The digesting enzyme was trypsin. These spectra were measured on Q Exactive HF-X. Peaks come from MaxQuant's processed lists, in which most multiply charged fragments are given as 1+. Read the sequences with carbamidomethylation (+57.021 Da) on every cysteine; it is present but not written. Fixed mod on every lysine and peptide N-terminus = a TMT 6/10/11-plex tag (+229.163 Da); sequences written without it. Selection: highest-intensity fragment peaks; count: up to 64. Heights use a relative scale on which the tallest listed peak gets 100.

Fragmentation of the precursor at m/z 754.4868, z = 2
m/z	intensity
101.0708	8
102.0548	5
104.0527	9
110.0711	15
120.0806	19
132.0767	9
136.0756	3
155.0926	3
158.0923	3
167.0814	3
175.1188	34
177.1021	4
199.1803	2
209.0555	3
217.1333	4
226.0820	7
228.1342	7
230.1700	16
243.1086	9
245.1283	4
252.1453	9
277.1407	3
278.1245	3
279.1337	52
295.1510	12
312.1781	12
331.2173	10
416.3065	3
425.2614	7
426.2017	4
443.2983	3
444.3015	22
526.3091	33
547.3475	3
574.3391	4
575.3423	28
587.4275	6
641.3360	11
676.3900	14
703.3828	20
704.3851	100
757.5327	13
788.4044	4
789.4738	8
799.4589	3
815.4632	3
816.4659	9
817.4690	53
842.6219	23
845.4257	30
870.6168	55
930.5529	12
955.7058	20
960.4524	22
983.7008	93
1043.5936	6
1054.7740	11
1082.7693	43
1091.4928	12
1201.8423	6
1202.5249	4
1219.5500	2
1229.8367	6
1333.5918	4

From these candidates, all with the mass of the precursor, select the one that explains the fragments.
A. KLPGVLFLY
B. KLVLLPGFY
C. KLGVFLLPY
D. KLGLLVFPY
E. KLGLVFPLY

Chosen: D (KLGLLVFPY). Matched b and y ions per candidate: 1 for A, 1 for B, 4 for C, 8 for D and 3 for E.

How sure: confident
Explained peaks:
y_2	279.1337
y_3	426.2017
b_1	587.4275
b_3	757.5327
b_4	870.6168
b_5	983.7008
b_6	1082.7693
b_7	1229.8367
a_4	842.6219
a_5	955.7058
a_6	1054.7740
a_7	1201.8423
F immonium	120.0806
Y immonium	136.0756
tag ion	230.1700